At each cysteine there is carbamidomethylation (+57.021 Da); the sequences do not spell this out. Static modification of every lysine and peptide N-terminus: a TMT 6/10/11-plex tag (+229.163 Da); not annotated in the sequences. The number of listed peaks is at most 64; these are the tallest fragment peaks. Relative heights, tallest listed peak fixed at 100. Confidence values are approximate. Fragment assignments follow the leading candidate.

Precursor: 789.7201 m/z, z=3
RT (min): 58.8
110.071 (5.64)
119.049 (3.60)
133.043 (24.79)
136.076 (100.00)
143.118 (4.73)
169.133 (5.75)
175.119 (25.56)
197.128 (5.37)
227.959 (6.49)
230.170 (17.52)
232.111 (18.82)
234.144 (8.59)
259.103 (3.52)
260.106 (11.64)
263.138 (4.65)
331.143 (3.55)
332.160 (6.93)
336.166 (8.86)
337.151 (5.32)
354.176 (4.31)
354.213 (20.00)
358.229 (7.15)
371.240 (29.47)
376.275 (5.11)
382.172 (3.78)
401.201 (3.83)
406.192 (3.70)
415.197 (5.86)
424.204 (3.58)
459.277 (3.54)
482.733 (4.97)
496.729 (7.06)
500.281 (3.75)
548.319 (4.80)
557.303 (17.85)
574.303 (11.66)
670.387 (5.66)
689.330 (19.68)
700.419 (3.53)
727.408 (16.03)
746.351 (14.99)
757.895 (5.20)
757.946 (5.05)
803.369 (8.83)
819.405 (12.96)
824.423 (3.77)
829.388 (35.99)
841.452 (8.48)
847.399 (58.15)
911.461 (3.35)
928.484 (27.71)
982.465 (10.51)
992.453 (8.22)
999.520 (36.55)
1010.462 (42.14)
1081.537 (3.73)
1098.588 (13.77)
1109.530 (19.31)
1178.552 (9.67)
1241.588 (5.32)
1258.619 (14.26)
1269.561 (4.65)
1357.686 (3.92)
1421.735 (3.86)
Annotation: 133.043 (C(cam) immonium); 136.076 (Y immonium); 169.133 (int(PV-CO)); 175.119 (y1); 197.128 (int(PV)); 230.170 (whole tag); 232.111 (int(VC-CO)); 259.103 (int(SNG)); 260.106 (int(VC)); 263.138 (int(YV)); 331.143 (int(CVA)); 354.213 (y3-NH3); 358.229 (b1); 371.240 (y3); 459.277 (b2); 500.281 (y4); 557.303 (y5); 574.303 (b3); 670.387 (y6); 689.330 (b4); 727.408 (y7); 746.351 (b5); 819.405 (a6); 824.423 (y8-NH3); 829.388 (b6-H2O); 841.452 (y8); 847.399 (b6); 911.461 (y9-NH3); 928.484 (y9); 982.465 (a7); 992.453 (b7-H2O); 999.520 (y10); 1010.462 (b7); 1081.537 (a8); 1098.588 (y11); 1109.530 (b8); 1241.588 (y12-NH3); 1258.619 (y12); 1269.561 (b9); 1357.686 (y13)
Peptide: QTDDGTYVCVASNGLGEPVR [very high, 99%]
Mods: only the fixed ones
Elemental formula: C96[13C]4H160N27[15N]O36S
Error: +0.4 ppm
Intensity explained: 84%
Bond coverage: 18 of 19
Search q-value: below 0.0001

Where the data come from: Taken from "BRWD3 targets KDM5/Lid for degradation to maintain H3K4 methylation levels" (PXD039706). Sample species: Drosophila melanogaster. The study asks how the Cul4-DDB1 substrate receptor BRWD3 controls H3K4 methylation in Drosophila. Anti-HA immunoprecipitates from embryos expressing BRWD3-HA and from Oregon-R control embryos (three biological replicates each) were TMT-labelled, pooled and analysed together to find BRWD3 interactors. Sample details: material: embryos; time: 18-24 h after egg laying; extract: anti-HA immunoprecipitation; mixed conditions: BRWD3-HA IP and Oregon-R control IP, 3 replicates each. Proteins were proteolysed with trypsin. Instrument used: Orbitrap Fusion. Fragmentation used: HCD.